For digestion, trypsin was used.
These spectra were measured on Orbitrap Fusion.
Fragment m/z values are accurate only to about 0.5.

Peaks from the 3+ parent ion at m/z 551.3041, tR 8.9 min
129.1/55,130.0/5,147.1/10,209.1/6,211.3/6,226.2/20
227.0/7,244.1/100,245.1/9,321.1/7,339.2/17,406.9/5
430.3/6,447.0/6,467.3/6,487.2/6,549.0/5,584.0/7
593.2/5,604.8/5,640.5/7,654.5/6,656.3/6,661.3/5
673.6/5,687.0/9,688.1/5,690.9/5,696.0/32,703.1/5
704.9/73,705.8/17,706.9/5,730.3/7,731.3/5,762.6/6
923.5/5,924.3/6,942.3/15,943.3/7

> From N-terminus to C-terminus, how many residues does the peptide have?
The peptide has 16 residues.

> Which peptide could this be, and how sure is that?
KPLKPAASEGDAKDPK
Posterior probability: 0.99

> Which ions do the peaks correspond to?
y1-H2O = 129.1, y1 = 147.1, b2-NH3 = 209.1, b2 = 226.2, y2 = 244.1, b3 = 339.2, y8++ = 430.3, b4 = 467.3, y4 = 487.2, y6-NH3 = 656.3, b14-H2O++ = 696.0, b14++ = 704.9, y7 = 730.3, y15++ = 762.6

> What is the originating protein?
26S proteasome non-ATPase regulatory subunit 2 (Rpn1, Q9VW54, Drosophila melanogaster), residues 10 to 25.

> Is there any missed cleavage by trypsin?
1, after K13.

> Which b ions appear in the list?
b2, b3, b4 and b14.